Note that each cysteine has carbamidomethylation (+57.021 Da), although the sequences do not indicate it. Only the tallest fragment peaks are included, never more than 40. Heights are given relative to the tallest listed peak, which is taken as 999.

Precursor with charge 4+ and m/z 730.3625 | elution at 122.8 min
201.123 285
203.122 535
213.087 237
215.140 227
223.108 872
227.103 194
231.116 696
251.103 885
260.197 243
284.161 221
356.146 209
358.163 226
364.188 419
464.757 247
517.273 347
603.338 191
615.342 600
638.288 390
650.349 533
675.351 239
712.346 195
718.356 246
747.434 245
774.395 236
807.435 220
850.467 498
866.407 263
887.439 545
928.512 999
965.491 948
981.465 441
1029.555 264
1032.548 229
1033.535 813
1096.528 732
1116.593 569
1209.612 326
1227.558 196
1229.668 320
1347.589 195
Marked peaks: {"y8^2": 517.273, "b5": 675.351, "y13^2": 774.395, "y6": 807.435, "b7": 887.439, "y8": 1033.535}
Peptide: YQNRIPDPCNIGLNETPEIEN[Deamidated]RFK [45%]; YQNRIPDPCNIGLNETPEIENR[Deamidated]FK [10%]
Same sequence; the site is what is uncertain.

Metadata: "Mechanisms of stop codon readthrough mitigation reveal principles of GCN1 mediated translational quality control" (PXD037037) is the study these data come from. The study's record names Caenorhabditis elegans and Homo sapiens. Proteins were subjected to digestion with trypsin. Instrument = Q Exactive HF; fragmentation = HCD.